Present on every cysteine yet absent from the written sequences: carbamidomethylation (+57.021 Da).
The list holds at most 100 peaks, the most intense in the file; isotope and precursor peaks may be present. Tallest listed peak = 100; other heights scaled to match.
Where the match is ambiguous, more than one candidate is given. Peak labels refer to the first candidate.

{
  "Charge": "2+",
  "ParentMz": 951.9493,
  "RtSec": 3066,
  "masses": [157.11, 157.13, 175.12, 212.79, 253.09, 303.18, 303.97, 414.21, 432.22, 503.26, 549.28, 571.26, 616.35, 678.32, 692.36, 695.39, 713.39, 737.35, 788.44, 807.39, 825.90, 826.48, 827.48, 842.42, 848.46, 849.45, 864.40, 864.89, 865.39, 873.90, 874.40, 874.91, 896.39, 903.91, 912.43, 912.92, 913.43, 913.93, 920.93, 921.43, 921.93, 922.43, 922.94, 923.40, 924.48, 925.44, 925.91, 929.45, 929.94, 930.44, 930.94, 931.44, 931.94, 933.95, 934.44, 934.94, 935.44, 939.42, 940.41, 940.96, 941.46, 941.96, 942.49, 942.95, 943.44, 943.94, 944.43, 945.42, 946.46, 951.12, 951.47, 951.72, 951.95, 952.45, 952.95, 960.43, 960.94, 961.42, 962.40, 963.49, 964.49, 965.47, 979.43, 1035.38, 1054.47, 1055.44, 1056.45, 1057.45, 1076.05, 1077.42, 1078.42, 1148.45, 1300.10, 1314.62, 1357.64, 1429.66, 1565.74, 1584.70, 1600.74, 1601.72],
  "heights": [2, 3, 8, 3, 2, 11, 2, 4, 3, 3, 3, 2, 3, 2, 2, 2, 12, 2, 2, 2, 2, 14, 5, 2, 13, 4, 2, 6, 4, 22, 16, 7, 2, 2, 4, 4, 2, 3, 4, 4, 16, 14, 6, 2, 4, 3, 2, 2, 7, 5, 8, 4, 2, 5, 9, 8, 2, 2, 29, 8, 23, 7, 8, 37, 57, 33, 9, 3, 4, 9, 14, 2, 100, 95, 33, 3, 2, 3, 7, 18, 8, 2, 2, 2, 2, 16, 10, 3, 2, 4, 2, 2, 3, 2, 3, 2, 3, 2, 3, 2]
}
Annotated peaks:
* 951.95 = parent++
* 952.45 = parent++ isotope
* 943.44 = parent-NH3++
* 942.95 = parent-H2O++
* 943.94 = parent-NH3++ isotope
* 952.95 = parent++ 2nd isotope
* 940.41 = b8
* 963.49 = y8
* 826.48 = y7
* 713.39 = y6
* 303.18 = y2
* 175.12 = y1
* 964.49 = y8 isotope
* 864.89 = b15++
* 827.48 = y7 isotope
* 865.39 = b15++ isotope
* 1077.42 = b9
* 946.46 = y8-NH3
* 414.21 = y3-H2O
* 503.26 = y4
* 1600.74 = b14
* 432.22 = y3
* 616.35 = y5
* 549.28 = b5
* 807.39 = b7-H2O
* 678.32 = b6
* 1078.42 = b9 isotope
* 157.11 = y1-H2O
* 923.40 = b8-NH3
* 695.39 = y6-H2O
* 825.90 = y14-H2O++
Possible sequences:
- AYTGREFDDLPLAEQR, carrying a sodium ion in place of a proton (+21.982 Da) at an undetermined site, probable, 90%
Source protein: Sarcoplasmic/endoplasmic reticulum calcium ATPase 1 (Atp2a1, Q8R429); Location: 652-667; Protein's organism: Mus musculus; Precursor neutral mass: 1901.884 Da

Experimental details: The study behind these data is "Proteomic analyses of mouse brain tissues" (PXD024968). Sample species: Mus musculus. The protease used was trypsin. Mass spectrometer Q Exactive HF, fragmentation HCD.